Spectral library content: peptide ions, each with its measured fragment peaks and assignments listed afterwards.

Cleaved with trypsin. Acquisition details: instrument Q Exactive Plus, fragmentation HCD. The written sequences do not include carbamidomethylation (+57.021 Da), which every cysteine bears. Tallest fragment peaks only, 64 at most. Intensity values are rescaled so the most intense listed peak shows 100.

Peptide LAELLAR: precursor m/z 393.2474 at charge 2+
56.050	1
60.045	2
60.056	1
66.819	1
69.070	1
70.066	8
70.869	4
72.081	16
74.060	2
84.045	2 (imm. E-18)
84.081	8
86.097	100 (imm. L/I)
88.039	1
90.055	3
97.664	2
101.071	1
102.055	4 (imm. E)
110.071	3
112.087	2 (imm. R-17)
115.087	2
120.081	8
129.102	9
130.086	4
136.075	9
143.118	2
147.112	5
157.133	24 (a2)
158.092	2 (y1-17)
173.092	2 (internal-AE-28)
175.118	12 (y1)
185.128	14 (b2)
185.165	1
187.143	2
197.128	2
199.180	2 (internal-LL-28)
201.086	2 (internal-AE)
201.123	2
203.139	1
207.112	3
215.138	2 (internal-EL-28)
227.176	1 (internal-LL)
229.129	3 (y2-17)
243.133	2 (internal-EL)
246.155	5 (y2)
260.197	1
314.170	4 (b3)
338.207	1
342.213	2 (y3-17)
359.239	7 (y3)
435.272	1
472.323	12 (y4)
505.273	2
550.299	2
557.377	1
559.320	1
567.360	3
583.356	3 (y5-18)
585.369	3
601.365	23 (y5)
670.460	1
672.401	16 (y6)
Reliability: 99%

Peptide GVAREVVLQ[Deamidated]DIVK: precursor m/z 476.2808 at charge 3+
102.055	22 (imm. E)
110.071	10
120.080	62
129.101	100 (a2)
130.049	17
130.085	30 (y1-17)
136.075	31
143.117	10
147.112	52 (y1)
148.059	59
157.096	14 (b2)
157.132	7
166.085	7
173.091	19
173.127	14
175.117	12
183.111	7
183.148	16
185.164	17 (internal-VL-28)
187.143	11
201.122	23 (internal-EV-28)
213.157	7 (internal-VL)
215.137	11
219.096	38
228.169	7 (y2-18)
229.118	11 (internal-EV)
246.179	33 (y2)
249.158	7
263.138	8
292.677	40
312.154	7
342.212	13
358.157	7 (internal-LQ[Deamidated]D)
359.263	21 (y3)
374.210	10
384.233	7 (b4)
419.231	7
428.259	8
473.281	8
474.288	34 (y4)
485.282	8 (a5)
513.274	22 (b5)
555.318	7
575.329	7
584.347	28 (a6)
585.328	14
601.345	15
603.331	29 (y5)
612.341	66 (b6)
619.352	36
635.868	19 (y11(2+))
667.431	7
683.416	19 (a7)
684.411	7
704.441	29
711.409	42 (b7)
716.413	34 (y6)
732.436	32
775.478	14
780.508	8
803.472	14
815.483	8 (y7)
912.476	13
1025.548	7
Reliability: 99%